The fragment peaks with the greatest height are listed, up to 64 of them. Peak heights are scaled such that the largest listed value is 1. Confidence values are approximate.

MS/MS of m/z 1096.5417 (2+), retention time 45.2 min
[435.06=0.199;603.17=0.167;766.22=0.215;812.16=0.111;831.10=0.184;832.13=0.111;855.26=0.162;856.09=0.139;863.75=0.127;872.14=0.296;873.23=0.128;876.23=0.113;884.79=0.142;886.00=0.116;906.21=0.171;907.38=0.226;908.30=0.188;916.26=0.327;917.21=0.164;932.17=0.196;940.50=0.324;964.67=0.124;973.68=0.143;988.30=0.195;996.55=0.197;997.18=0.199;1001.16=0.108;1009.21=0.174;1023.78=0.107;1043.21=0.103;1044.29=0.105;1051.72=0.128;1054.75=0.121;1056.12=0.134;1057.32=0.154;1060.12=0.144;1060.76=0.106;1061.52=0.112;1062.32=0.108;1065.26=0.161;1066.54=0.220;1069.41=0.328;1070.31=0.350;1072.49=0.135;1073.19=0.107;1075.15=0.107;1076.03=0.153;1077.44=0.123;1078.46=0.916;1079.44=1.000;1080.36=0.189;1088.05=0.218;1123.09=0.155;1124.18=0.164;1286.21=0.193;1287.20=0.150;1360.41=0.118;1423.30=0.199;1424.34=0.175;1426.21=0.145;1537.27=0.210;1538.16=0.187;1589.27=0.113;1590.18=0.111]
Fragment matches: 603.17 -> y6; 766.22 -> y7; 1009.21 -> y9; 1286.21 -> y11; 1423.30 -> y12; 1537.27 -> y13; 876.23 -> y15^2; 940.50 -> y17^2; 1060.76 -> y19^2; 906.21 -> b9; 1069.41 -> b10; 916.26 -> b17^2; 1287.20 -> y11 iso1; 1424.34 -> y12 iso1; 1538.16 -> y13 iso1
Putative IDs:
  AQLGATLNHYNNEYGNAITK (0.99)
Monoisotopic mass: 2191.0658 Da; Precursor error: +1.4 ppm; Explained intensity: 25%; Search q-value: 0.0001; Order taken from the database: Q2-L3, G4-A5, T6-L7, N12-E13, G15-A17, I18-K20

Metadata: Peptides were produced with trypsin as the protease. Spectra were acquired by CID fragmentation. MS2 resolution: low (0.5 m/z tolerance).